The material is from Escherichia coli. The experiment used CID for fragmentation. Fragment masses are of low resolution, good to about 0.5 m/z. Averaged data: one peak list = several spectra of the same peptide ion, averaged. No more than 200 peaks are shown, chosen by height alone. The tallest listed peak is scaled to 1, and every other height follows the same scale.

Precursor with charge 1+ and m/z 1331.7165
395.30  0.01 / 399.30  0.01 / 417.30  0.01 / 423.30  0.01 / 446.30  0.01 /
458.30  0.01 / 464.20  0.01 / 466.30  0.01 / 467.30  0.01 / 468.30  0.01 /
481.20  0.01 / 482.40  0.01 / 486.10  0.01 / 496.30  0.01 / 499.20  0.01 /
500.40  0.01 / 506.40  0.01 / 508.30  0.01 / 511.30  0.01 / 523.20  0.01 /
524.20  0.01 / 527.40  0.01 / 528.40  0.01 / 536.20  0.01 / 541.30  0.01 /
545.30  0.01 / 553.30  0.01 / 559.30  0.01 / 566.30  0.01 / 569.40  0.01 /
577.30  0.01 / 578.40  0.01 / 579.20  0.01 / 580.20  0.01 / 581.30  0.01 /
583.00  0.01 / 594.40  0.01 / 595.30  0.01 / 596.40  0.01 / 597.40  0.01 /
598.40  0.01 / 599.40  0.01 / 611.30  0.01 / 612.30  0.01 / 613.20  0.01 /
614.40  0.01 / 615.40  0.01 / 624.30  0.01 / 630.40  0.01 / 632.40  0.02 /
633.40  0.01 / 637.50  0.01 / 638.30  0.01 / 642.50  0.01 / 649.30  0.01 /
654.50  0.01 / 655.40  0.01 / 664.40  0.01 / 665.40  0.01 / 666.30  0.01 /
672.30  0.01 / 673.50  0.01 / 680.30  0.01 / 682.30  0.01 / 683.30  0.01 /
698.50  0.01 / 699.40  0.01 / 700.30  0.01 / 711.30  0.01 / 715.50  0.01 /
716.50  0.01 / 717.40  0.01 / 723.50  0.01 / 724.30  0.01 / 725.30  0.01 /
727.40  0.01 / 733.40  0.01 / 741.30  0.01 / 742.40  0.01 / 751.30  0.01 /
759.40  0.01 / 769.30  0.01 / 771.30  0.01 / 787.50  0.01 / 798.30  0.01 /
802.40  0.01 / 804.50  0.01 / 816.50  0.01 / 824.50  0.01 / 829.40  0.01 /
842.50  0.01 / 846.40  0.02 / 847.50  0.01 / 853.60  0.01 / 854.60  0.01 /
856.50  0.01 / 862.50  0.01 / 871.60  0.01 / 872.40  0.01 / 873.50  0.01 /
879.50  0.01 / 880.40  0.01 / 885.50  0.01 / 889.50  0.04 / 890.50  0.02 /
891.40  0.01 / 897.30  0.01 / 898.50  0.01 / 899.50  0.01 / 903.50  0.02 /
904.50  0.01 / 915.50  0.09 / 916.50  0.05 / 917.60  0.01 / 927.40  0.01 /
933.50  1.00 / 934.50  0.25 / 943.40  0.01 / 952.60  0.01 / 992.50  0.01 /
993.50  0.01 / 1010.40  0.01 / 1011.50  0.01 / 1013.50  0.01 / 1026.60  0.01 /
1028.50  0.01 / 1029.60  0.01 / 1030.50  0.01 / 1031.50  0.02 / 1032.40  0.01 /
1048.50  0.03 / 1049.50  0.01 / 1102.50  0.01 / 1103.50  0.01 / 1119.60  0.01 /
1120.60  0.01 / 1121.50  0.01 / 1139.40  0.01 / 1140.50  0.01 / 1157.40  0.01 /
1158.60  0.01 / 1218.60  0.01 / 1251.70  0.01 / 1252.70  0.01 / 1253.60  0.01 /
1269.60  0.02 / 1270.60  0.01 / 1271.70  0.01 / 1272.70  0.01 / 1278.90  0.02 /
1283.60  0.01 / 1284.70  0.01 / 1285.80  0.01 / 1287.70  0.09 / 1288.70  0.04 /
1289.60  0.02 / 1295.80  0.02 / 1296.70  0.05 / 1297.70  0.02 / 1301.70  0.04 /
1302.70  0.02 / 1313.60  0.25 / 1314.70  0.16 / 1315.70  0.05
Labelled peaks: 933.50 y8+, 1048.50 y9+, 915.50 b9+ or y8-H2O+, 1313.60 precursor-H2O+, 934.50 y8+ isotope, 1049.50 y9+ isotope
Rank 1: LVADSITSQLER (0.99)
Modifications: none
Calculated monoisotopic mass: 1330.7092 Da
Matched intensity: 52%
Protein: Small ribosomal subunit protein uS3 (rpsC, P0A7V3)
Protein positions: 115-126
Protein's organism: Escherichia coli
Residues whose order the peaks leave open: L1-A3, S5-R12